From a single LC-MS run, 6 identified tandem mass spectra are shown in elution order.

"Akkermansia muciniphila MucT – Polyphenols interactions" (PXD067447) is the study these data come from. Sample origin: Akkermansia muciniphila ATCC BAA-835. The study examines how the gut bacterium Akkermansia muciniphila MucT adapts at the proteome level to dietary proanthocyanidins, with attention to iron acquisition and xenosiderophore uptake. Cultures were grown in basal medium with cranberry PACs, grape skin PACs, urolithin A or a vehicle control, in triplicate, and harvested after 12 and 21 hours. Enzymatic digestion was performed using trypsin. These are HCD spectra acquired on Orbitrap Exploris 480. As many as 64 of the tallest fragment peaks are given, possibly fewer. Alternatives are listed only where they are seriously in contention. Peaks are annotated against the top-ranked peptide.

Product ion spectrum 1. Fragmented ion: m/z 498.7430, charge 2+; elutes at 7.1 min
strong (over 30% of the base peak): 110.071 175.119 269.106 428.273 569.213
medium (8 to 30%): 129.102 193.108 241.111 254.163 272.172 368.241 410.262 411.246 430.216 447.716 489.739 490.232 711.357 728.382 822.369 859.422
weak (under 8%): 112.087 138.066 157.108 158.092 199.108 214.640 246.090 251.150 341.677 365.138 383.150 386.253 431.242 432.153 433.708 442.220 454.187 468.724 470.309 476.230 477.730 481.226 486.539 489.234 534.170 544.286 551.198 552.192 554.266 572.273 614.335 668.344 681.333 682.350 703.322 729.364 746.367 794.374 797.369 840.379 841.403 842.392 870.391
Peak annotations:
175.12	y1 +R
428.27	y3 +PR
614.34	y5 +AD
728.38	y6 +N
859.42	y7 +M
430.22	y7(2+)
269.11	b2 +HM
383.15	b3 +N
454.19	b4 +A
569.21	b5 +D
822.37	b7 +PR
157.11	y1-H2O
158.09	y1-NH3
410.26	y3-H2O
411.25	y3-NH3
711.36	y6-NH3
841.40	y7-H2O
842.39	y7-NH3
365.14	b3-H2O
551.20	b5-H2O
552.19	b5-NH3
241.11	a2
794.37	a7
489.74	parent-H2O(2+)
490.23	parent-NH3(2+)
246.09	internal MN
254.16	internal PR
432.15	internal MNAD
110.07	imm(H)
112.09	imm(R-NH3)
Candidate sequences:
1. HMNADPRR 99%
Intensity explained: 75%; Taxon: Akkermansia muciniphila

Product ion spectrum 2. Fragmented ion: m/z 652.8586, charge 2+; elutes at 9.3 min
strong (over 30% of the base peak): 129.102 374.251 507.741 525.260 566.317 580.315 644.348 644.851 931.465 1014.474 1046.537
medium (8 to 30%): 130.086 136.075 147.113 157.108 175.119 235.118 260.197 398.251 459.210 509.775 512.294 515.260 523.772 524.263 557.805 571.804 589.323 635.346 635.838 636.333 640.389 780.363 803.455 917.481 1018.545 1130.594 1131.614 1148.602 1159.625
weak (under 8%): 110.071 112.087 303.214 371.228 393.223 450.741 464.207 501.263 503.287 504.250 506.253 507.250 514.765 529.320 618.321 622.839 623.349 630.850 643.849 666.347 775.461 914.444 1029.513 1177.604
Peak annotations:
175.12	y1 +R
374.25	y3 +KA
1148.60	y11
931.47	b9
1130.59	b11 +KA
157.11	y1-H2O
914.44	b9-NH3
643.85	parent-H2O(2+)
644.35	parent-NH3(2+)
112.09	imm(R-NH3)
136.08	imm(Y)
644.85	parent-NH3(2+)+i
Candidate sequences:
1. RGIGPTYADKAR 90%
Intensity explained: 31%; Taxon: Akkermansia muciniphila

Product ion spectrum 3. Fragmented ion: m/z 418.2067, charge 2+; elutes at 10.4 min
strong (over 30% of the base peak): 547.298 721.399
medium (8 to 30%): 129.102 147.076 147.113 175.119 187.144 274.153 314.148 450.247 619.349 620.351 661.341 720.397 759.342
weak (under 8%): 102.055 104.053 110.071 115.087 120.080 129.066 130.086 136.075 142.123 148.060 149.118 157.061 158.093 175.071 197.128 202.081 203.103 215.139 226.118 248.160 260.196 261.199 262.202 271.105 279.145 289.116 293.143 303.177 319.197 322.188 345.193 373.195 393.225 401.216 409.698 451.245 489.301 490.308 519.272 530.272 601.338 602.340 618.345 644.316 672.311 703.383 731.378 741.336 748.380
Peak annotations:
175.12	y1 +R
322.19	y2 +F
393.23	y3 +A
450.25	y4 +G
547.30	y5 +P
274.15	y5(2+)
661.34	y6 +N
748.38	y7 +S
175.07	b2 +SS
289.12	b3 +N
158.09	y1-NH3
530.27	y5-NH3
644.32	y6-NH3
157.06	b2-H2O
271.11	b3-H2O
147.08	a2
129.07	internal GA
202.08	internal SN
226.12	internal PGA
120.08	imm(F)
Candidate sequences:
1. SSNPGAFR 99%
Intensity explained: 48%; Taxon: Akkermansia muciniphila

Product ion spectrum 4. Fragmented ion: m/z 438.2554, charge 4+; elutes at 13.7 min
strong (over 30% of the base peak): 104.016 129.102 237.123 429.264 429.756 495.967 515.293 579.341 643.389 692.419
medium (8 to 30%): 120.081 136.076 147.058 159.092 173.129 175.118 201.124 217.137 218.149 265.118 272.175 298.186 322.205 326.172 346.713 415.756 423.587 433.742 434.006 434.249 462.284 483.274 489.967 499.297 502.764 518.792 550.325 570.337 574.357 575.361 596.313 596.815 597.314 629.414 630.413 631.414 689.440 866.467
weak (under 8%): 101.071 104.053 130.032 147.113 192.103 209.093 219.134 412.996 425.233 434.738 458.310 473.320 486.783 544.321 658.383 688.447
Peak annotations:
175.12	y1 +R
322.21	y6(2+)
429.26	y8(2+) +TL
486.78	y9(2+) +D
515.29	y10(2+) +G
579.34	y11(2+) +K
462.28	y13(3+) +VK
495.97	y14(3+) +T
550.33	y15(3+) +Y
265.12	b2 +TY
570.34	y11-H2O(2+)
237.12	a2
173.13	internal TV-CO
201.12	internal TV
136.08	imm(Y)
Candidate sequences:
1. TYTVKKGDTLGAIARR 99%
Intensity explained: 41%; Taxon: Akkermansia muciniphila

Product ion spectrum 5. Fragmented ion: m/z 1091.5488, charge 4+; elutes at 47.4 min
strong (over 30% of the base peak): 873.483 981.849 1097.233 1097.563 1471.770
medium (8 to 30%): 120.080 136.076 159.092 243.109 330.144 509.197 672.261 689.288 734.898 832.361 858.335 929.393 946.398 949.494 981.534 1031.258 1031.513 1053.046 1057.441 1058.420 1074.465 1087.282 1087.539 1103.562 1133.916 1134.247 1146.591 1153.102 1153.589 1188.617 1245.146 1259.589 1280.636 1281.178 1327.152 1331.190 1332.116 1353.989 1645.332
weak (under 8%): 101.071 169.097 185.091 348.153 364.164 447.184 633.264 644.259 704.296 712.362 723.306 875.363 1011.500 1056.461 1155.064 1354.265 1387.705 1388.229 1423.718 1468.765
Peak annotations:
873.48	y7
1468.77	y13
734.90	y13(2+)
1053.05	y18(2+)
1103.56	y19(2+) +T
1153.10	y20(2+) +V
1188.62	y21(2+) +A
1245.15	y22(2+) +L
1331.19	y24(2+) +TA
1471.77	y27(2+) +PAL
981.53	y27(3+)
1645.33	y30(2+) +PSY
1097.23	y30(3+)
243.11	b2 +QN
689.29	b6
875.36	b7 +W
946.40	b8 +A
1074.47	b9 +Q
509.20	b5-NH3
672.26	b6-NH3
858.34	b7-NH3
929.39	b8-NH3
1056.46	b9-H2O
1057.44	b9-NH3
101.07	a1
1087.28	parent-NH3(4+)
169.10	internal PA
185.09	internal PS
330.14	internal PSY-H2O
348.15	internal PSY
447.18	internal PEGY
633.26	internal PEGYW
136.08	imm(Y)
159.09	imm(W)
1087.54	parent-NH3(4+)+i
1097.56	y30(3+)+i
Candidate sequences:
1. QNPEGYWAQPSYPALTALAVTAYMRDPANQGKPVPEYIR 90%
Intensity explained: 64%; Taxon: Akkermansia muciniphila

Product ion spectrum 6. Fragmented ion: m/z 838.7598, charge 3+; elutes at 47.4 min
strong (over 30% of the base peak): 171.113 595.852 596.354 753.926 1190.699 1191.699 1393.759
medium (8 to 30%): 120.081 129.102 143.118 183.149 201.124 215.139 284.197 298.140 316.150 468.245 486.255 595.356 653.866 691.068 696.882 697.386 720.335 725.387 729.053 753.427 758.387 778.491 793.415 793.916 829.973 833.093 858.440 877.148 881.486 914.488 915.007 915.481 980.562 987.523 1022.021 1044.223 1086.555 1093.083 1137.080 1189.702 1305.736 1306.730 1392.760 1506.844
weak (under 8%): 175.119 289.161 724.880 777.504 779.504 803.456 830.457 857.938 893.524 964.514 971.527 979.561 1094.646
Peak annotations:
175.12	y1 +R
289.16	y2 +N
724.88	y12(2+)
793.42	y13(2+) +H
857.94	y14(2+) +E
914.49	y15(2+) +L
215.14	a2
833.09	parent-NH3(3+)
120.08	imm(F)
793.92	y13(2+)+i
Candidate sequences:
1. EITEDVLEHFAPVIFREAENR 90%
Intensity explained: 11%; Taxon: Akkermansia muciniphila
Probable co-eluting peptide: AVLSDPISDFLTRLK [z=2] - b2 171.11, b3 284.20, b5 486.26, y8 979.56, y10 1189.70